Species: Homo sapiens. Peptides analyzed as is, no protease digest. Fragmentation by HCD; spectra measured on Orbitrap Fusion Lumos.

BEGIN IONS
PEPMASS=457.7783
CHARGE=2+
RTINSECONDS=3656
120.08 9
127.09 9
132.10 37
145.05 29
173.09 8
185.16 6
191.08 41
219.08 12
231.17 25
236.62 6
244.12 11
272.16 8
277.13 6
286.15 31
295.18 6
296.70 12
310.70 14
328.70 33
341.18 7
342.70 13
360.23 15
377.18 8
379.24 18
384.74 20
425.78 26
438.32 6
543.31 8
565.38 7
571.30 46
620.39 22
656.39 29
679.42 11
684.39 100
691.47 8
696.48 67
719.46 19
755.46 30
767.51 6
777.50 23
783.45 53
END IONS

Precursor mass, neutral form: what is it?
913.542 Da, obtained as 2 × (m/z − 1.00728).

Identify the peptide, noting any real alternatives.
M[+15.9949]APRVIVI, almost certain

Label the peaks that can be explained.
y1 132.10, y2 231.17, y6 696.48, y7 767.51, b2 219.08, b4^2 236.62, b5 571.30, b5^2 286.15, b6 684.39, b6^2 342.70, b7 783.45, b6-CH4SO 620.39, b7-CH4SO 719.46, a2 191.08, a5 543.31, a6 656.39, a7 755.46, parent-CH4SO^2 425.78, internal-PRVIV 565.38

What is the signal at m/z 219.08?
The peak at m/z 219.08 belongs to b2, i.e. the first 2 residues (MA), charge 1+.

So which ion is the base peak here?
For m/z 684.39, the assignment is b6: the first 6 residues (MAPRVI), charge 1+.

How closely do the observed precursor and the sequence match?
The mass error is +0.2 ppm, as the calculated m/z is 457.7782.

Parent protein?
Transmembrane protein 204 (TMEM204, Q9BSN7), residues 198 to 205.